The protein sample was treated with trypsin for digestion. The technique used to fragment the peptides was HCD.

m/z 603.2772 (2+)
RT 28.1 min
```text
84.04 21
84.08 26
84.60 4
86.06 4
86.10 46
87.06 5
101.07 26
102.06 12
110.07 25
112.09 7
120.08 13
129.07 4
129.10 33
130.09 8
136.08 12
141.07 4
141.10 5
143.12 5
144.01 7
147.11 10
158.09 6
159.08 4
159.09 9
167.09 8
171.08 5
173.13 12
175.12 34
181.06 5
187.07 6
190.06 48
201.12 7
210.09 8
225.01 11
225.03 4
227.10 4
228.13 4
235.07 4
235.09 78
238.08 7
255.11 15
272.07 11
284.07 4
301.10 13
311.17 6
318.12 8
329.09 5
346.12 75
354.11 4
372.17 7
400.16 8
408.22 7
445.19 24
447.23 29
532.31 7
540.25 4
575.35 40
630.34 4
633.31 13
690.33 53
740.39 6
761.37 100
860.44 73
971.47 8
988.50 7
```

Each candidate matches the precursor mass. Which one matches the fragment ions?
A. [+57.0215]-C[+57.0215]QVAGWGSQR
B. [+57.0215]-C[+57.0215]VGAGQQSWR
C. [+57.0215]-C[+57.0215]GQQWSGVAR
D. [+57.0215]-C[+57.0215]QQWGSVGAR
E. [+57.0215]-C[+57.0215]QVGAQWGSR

Best fit: A
Compare the matched b and y ions: 9 for A, 4 for B, 2 for C, 4 for D and 7 for E.

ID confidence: 90%
Peak assignments: y1 (175.12), y4 (447.23), y5 (633.31), y6 (690.33), y7 (761.37), y8 (860.44), y9 (988.50), b2 (346.12), b3 (445.19), y1-NH3 (158.09), y9-NH3 (971.47), b2-NH3 (329.09), a1 (190.06), a2 (318.12), internal AG (129.07), internal QV (228.13), internal AGWG (372.17), immonium Q-NH3 (84.04), immonium Q (101.07), immonium R-NH3 (112.09), immonium W (159.09)